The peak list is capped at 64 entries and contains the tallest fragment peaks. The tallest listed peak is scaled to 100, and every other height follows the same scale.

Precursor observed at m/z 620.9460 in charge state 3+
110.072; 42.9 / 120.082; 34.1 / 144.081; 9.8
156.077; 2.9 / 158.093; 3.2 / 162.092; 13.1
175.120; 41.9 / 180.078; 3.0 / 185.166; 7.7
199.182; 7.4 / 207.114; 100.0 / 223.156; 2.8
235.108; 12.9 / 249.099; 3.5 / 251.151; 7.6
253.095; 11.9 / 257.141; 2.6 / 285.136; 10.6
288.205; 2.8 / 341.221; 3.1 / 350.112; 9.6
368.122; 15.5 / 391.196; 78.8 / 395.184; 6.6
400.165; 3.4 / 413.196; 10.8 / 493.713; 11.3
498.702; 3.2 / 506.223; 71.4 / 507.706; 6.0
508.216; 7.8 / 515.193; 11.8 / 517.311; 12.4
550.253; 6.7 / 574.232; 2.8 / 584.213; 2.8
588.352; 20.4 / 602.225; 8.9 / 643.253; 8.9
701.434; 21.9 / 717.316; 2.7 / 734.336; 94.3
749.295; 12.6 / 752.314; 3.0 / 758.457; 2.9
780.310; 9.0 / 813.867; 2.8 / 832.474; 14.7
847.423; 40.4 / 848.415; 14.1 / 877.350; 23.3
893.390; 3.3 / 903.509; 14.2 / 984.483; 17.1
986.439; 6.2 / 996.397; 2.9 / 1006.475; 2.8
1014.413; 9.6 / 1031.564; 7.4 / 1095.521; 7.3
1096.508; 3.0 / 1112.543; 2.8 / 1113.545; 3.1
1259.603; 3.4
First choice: SFDDHFQHLLN[+0.9840]DSER (secure)
Modifications: deamidation on N11; Monoisotopic mass: 1859.8075 Da; Explained intensity: 75%; Protein match: Glypican-1 (GPC1, P35052); Organism: Homo sapiens; Observed mass: 1859.816 Da; Order not fixed by the main ion series: S1-F2, D3-H5, L10-N11, S13-E14
Fragment matches: {"175.120": "y1", "391.196": "y3", "506.223": "y4", "734.336": "y6", "847.423": "y7", "984.483": "y8", "1112.543": "y9", "1259.603": "y10", "813.867": "y13 2+", "235.108": "b2", "602.225": "b5", "749.295": "b6", "877.350": "b7", "1014.413": "b8", "507.706": "b8 2+", "158.093": "y1-NH3", "717.316": "y6-NH3", "1095.521": "y9-NH3", "584.213": "b5-H2O", "996.397": "b8-H2O", "498.702": "b8-H2O 2+", "207.114": "a2", "574.232": "a5", "223.156": "int(HL-CO)", "251.151": "int(HL)", "253.095": "int(DH)", "257.141": "int(HF-CO)", "285.136": "int(HF)", "368.122": "int(DDH)", "400.165": "int(DHF)", "413.196": "int(HFQ)", "515.193": "int(FDDH)", "550.253": "int(HFQH)", "110.072": "imm. H", "120.082": "imm. F", "1113.545": "y9 isotope"}

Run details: The sample is from Homo sapiens. Proteolytic enzyme: trypsin. For these spectra the fragmentation method was HCD.